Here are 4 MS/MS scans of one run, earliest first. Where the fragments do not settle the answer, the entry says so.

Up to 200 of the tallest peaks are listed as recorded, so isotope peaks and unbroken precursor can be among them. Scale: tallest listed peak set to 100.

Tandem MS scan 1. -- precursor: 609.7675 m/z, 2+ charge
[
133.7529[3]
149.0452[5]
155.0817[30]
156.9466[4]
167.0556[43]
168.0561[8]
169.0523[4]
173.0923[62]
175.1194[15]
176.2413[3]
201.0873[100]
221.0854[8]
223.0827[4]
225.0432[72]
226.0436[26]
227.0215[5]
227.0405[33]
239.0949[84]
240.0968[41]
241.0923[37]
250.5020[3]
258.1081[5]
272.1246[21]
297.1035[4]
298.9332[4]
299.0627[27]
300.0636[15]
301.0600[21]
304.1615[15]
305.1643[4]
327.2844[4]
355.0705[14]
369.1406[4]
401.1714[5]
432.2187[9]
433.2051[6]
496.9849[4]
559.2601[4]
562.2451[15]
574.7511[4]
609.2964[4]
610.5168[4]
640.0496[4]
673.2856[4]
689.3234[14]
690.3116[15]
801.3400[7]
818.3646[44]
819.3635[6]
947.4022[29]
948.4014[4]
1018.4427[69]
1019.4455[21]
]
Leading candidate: AEAEQQQ(deam)Q(deam)ER
ID confidence: 0.98
Theoretical neutral mass: 1217.5160 Da
Backbone bonds with an ion: 8 of 9
Organism: Homo sapiens
Fragment matches: 173.0923 a2 | 175.1194 y1 | 201.0873 b2 | 240.0968 internal EQ-H2O | 258.1081 internal EQ | 272.1246 b3 | 304.1615 y2 | 305.1643 y2 iso1 | 401.1714 b4 | 433.2051 y3 | 562.2451 y4 | 673.2856 y5-NH3 | 690.3116 y5 | 801.3400 y6-NH3 | 818.3646 y6 | 819.3635 y6 iso1 | 947.4022 y7 | 948.4014 y7 iso1 | 1018.4427 y8 | 1019.4455 y8 iso1

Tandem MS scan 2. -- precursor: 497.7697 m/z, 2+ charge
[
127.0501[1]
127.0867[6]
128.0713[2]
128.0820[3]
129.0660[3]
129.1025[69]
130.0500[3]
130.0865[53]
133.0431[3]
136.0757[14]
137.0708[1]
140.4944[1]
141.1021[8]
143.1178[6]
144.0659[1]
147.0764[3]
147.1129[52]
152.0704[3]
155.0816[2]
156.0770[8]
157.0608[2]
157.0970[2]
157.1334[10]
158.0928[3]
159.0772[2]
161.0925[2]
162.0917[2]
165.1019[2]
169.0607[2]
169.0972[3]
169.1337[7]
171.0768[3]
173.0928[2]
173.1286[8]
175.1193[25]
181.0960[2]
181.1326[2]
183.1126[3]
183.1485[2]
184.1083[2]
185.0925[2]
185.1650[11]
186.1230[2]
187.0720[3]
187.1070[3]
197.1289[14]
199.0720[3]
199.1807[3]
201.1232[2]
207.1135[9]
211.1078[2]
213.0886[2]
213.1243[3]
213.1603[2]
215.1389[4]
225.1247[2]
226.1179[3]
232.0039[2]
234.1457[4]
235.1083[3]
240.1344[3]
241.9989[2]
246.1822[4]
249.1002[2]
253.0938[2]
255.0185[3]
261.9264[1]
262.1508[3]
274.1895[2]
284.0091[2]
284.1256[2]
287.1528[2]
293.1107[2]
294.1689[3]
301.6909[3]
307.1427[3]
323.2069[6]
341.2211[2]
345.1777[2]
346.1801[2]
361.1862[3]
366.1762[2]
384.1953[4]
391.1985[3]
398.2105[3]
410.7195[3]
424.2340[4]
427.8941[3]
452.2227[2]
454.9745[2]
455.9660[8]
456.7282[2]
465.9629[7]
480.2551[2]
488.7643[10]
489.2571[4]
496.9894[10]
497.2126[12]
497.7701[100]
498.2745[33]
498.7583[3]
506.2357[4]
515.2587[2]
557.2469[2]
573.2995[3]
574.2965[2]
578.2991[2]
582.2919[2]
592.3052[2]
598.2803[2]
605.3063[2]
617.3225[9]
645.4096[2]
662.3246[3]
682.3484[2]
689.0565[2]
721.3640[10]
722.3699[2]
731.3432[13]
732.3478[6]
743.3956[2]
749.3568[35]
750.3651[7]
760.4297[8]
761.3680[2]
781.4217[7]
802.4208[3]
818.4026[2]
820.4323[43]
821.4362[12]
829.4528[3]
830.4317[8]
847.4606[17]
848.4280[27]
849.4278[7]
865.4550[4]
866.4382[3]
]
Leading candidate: FSDRVGSVK
ID confidence: 0.99
Theoretical neutral mass: 993.5243 Da
Backbone bonds with an ion: 8 of 8
Organism: Homo sapiens
Fragment matches: 129.1025 y1-H2O | 130.0865 y1-NH3 | 147.1129 y1 | 187.1070 y4-NH3 2+ | 207.1135 a2 | 235.1083 b2 | 246.1822 y2 | 323.2069 y6 2+ | 366.1762 b7-H2O 2+ | 424.2340 y8 2+ | 488.7643 parent-H2O 2+ | 489.2571 parent-NH3 2+ | 497.7701 parent 2+ | 498.2745 parent 2+ iso1 | 506.2357 b4 | 605.3063 b5 | 645.4096 y6 | 662.3246 b6 | 721.3640 a7 | 722.3699 a7 iso1 | 731.3432 b7-H2O | 732.3478 b7-H2O iso1 | 743.3956 y7-NH3 | 749.3568 b7 | 750.3651 b7 iso1 | 760.4297 y7 | 820.4323 a8 | 821.4362 a8 iso1 | 829.4528 y8-H2O | 847.4606 y8 | 848.4280 b8 | 849.4278 b8 iso1

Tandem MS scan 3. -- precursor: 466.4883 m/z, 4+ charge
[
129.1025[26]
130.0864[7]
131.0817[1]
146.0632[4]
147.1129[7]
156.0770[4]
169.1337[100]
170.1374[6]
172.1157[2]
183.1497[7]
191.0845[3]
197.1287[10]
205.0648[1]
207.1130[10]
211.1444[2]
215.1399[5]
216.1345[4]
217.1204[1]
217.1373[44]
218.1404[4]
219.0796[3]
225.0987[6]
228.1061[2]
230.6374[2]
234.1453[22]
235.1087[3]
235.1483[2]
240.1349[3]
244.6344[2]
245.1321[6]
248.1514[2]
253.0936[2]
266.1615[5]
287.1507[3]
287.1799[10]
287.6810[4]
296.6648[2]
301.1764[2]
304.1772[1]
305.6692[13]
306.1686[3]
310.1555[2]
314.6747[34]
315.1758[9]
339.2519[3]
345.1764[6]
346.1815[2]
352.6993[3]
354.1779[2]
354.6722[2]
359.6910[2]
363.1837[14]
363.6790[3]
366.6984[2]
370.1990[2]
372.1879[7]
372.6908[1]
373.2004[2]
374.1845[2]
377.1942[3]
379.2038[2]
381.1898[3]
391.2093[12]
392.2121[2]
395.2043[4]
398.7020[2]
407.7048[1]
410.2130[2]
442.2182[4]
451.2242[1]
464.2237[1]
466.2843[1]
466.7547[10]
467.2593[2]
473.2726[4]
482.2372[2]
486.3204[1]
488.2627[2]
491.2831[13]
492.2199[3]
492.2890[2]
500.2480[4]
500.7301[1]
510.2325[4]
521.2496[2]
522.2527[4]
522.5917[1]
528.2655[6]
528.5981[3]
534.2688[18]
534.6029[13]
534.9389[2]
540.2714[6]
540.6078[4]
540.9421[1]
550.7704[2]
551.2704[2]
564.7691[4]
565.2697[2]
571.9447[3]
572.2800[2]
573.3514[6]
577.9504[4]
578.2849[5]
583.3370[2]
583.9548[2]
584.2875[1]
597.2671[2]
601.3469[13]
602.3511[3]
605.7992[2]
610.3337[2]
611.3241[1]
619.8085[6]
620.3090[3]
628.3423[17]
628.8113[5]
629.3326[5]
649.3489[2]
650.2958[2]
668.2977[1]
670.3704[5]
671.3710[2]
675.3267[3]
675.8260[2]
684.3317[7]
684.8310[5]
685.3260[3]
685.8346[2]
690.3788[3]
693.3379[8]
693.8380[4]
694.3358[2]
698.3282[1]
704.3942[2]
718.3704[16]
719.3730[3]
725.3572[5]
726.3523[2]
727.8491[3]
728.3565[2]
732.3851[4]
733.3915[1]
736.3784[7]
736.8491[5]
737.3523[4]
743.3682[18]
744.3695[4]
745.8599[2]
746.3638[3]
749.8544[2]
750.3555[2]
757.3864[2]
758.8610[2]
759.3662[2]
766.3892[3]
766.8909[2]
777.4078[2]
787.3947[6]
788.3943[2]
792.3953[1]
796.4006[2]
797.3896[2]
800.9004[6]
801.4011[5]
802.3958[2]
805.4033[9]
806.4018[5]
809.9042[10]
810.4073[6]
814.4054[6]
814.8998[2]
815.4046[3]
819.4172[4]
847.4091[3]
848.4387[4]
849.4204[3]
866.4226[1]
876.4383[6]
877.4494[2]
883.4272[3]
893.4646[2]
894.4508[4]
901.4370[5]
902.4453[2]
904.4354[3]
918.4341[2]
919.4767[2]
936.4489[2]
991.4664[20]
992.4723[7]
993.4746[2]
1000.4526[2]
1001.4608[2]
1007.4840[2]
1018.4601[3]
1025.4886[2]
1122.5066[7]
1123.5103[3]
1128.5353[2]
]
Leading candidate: LMSFRPIKM(diox)DAQEHK
ID confidence: 0.40
Could also be: something unlisted 0.60
Fragment matches: 129.1025 y1-H2O | 130.0864 y1-NH3 | 147.1129 y1 | 207.1130 y3 2+ | 217.1373 a2 | 218.1404 a2 iso1 | 245.1321 b2 | 266.1615 y2-H2O | 366.6984 b6 2+ | 395.2043 y3-H2O | 500.7301 y8-H2O 2+ | 540.2714 y13 3+ | 540.6078 y13 3+ iso1 | 540.9421 y13 3+ iso2 | 583.9548 y14 3+ | 584.2875 y14 3+ iso1 | 605.7992 y10-H2O 2+ | 704.3942 a6 | 732.3851 b6 | 733.3915 b6 iso1 | 757.3864 y12-H2O 2+ | 766.3892 y12 2+ | 766.8909 y12 2+ iso1 | 800.9004 y13-H2O 2+ | 801.4011 y13-H2O 2+ iso1 | 809.9042 y13 2+ | 810.4073 y13 2+ iso1 | 866.4226 y14-H2O 2+ | 1000.4526 y8-H2O | 1001.4608 y8-H2O iso1 | 1018.4601 y8

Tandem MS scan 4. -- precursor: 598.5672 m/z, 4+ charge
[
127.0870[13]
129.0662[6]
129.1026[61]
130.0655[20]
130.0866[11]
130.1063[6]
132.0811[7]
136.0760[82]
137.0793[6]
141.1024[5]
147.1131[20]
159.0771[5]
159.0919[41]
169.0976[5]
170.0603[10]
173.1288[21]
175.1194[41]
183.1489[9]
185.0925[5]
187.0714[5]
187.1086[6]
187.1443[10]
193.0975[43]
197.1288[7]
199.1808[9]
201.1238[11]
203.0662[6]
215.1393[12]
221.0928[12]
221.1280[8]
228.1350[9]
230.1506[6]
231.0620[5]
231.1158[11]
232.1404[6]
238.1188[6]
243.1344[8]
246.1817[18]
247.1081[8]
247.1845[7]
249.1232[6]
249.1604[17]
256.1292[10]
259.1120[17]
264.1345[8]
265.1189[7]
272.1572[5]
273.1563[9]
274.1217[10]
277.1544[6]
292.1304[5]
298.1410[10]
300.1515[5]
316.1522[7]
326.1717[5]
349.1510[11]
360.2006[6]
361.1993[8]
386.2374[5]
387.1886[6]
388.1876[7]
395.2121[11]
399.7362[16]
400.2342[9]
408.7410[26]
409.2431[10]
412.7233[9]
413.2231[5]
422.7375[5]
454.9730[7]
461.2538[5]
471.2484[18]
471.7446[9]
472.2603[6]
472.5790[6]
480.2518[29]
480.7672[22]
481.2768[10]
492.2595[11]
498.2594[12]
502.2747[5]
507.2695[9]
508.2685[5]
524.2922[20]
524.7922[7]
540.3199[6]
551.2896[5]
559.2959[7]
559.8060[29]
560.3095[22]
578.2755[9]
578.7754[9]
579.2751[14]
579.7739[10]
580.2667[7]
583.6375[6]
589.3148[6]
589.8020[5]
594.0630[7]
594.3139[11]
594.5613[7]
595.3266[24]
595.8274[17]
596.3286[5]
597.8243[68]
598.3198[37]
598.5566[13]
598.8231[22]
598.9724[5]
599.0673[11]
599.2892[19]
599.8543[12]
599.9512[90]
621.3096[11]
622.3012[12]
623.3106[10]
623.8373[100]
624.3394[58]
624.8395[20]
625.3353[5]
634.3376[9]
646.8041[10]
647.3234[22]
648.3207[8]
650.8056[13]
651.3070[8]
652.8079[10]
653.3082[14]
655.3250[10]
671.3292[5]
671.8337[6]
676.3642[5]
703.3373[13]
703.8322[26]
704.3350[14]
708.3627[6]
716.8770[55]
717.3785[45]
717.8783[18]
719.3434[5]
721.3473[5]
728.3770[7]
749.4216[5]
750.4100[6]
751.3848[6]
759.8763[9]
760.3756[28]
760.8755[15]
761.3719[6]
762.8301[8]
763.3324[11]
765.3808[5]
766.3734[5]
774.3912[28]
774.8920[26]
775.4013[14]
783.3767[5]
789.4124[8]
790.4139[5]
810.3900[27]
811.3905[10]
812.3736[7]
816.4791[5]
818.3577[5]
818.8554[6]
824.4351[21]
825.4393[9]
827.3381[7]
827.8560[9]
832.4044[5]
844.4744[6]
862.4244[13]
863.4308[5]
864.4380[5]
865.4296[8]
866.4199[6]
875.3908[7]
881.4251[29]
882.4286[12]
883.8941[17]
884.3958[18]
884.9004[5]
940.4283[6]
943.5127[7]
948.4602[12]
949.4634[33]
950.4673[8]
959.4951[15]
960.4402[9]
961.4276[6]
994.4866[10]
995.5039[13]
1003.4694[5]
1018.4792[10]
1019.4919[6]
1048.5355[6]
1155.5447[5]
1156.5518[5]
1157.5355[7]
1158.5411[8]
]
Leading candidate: EYRK(cam)PIDWGAASPAVQSFRR
ID confidence: 0.60
Could also be: something unlisted 0.40
Fragment matches: 136.0760 imm(Y) | 137.0793 imm(Y) iso1 | 159.0919 imm(W) | 175.1194 y1 | 238.1188 internal ASP-H2O | 256.1292 internal ASP | 265.1189 a2 | 326.1717 internal PID | 422.7375 b6 2+ | 471.2484 b7-H2O 2+ | 472.2603 y8-NH3 2+ | 480.2518 b7 2+ | 524.2922 y9 2+ | 524.7922 y9 2+ iso1 | 551.2896 y10-NH3 2+ | 559.8060 y10 2+ | 560.3095 y10 2+ iso1 | 594.0630 parent-H2O 4+ | 594.3139 parent-NH3 4+ | 594.5613 parent-NH3 4+ iso1 | 595.3266 y11 2+ | 595.8274 y11 2+ iso1 | 596.3286 y11 2+ iso2 | 623.8373 y12 2+ | 624.3394 y12 2+ iso1 | 624.8395 y12 2+ iso2 | 625.3353 y12 2+ iso3 | 634.3376 b4 | 708.3627 y13-NH3 2+ | 716.8770 y13 2+ | 717.3785 y13 2+ iso1 | 717.8783 y13 2+ iso2 | 765.3808 y14-H2O 2+ | 774.3912 y14 2+ | 774.8920 y14 2+ iso1 | 816.4791 a6 | 844.4744 b6 | 943.5127 y8-NH3 | 959.4951 b7

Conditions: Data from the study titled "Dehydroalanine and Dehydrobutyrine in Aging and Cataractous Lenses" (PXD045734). The sample is from Homo sapiens. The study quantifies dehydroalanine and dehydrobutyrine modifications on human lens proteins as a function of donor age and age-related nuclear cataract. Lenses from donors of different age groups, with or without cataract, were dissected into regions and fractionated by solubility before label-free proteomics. Lens regions homogenized and split into water-soluble, urea-soluble and urea-insoluble fractions; reduced, alkylated, trypsin-digested, STAGE-tip cleaned; nanoLC C18 90-min gradient, Q Exactive Plus, data-dependent HCD MS/MS. The sample: material: lens fiber cells; extract: urea-insoluble fraction; lens region: outer nucleus. The enzyme used for digestion was trypsin. Fragmentation method: HCD.